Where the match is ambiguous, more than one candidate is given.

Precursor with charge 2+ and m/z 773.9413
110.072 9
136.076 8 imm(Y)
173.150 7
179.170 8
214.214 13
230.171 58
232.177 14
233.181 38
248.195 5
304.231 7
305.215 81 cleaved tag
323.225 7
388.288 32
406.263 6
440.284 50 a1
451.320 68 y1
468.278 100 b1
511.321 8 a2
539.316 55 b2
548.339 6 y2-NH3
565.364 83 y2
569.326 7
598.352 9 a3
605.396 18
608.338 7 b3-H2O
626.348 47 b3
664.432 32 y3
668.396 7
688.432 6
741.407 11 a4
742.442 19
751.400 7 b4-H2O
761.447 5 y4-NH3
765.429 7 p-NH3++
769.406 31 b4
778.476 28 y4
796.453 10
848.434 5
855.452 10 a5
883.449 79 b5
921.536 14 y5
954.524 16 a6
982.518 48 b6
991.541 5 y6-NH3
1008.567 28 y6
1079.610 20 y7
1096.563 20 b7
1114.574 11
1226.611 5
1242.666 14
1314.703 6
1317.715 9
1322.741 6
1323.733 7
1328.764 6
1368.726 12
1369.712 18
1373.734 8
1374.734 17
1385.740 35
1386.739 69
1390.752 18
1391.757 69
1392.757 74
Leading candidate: (tmtpro)-YASE(me)NVNK(tmtpro)
Match confidence: 0.90
Elemental formula: C56[13C]14H113N13[15N]4O21; Theoretical neutral mass: 1545.8648 Da; Mass error: +2.1 ppm; Matched intensity: 57%; Cleavages seen: 7 of 7; Residues whose order the peaks leave open: none

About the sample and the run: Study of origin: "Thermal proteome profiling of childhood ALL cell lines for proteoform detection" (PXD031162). Organism(s): Homo sapiens. Thermal proteome profiling of 20 childhood B cell precursor acute lymphoblastic leukemia cell lines was used to detect functional proteoform groups from peptide melting curves and to link proteoform thermal stability to drug sensitivity. Each TMTpro 16-plex set combines eight heating temperatures (41–63 °C) of two cell lines and was deeply fractionated by HiRIEF before LC-MS/MS. Recorded for this sample: material: cells; health: childhood B cell precursor acute lymphoblastic leukemia; extract: soluble protein after heat treatment; fraction: 56. The proteins underwent trypsin digestion. These are HCD spectra acquired on Q Exactive HF.